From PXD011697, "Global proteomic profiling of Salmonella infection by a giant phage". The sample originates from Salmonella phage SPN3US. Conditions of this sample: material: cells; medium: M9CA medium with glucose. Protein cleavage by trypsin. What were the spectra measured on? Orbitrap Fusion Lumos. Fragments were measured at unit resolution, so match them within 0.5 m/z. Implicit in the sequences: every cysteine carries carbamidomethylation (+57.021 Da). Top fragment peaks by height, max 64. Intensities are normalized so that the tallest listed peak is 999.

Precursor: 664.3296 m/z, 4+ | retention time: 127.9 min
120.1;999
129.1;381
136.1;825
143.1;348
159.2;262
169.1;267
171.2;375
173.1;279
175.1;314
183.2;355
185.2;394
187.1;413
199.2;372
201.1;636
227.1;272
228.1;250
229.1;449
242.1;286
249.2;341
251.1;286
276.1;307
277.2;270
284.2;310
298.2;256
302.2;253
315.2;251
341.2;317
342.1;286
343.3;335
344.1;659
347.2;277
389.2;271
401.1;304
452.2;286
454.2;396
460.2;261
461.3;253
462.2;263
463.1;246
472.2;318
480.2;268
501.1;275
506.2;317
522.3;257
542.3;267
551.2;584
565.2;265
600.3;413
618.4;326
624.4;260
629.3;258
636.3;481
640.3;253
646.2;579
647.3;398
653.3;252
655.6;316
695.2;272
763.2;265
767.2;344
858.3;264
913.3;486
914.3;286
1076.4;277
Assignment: YLGTAFQLIDDLLDYSADGEHLGK
Chance of being right: 90%
Mods: none
Matched intensity: 27%
Cleavages seen: 8 of 23
Precursor neutral mass: 2653.289 Da
Order not fixed by the main ion series: Y1-A5, Q7-D10, D11-D14, S16-D18, G19-E20, L22-K24
Interpreted peaks: 120.1 -> imm(F), 129.1 -> y1-H2O, 136.1 -> imm(Y), 159.2 -> y3²⁺, 249.2 -> a2, 454.2 -> y4, 506.2 -> b5, 565.2 -> y5-H2O, 640.3 -> y6, 653.3 -> b6, 763.2 -> b7-H2O, 767.2 -> y14²⁺, 913.3 -> y9, 914.3 -> y9 isotope, 1076.4 -> y10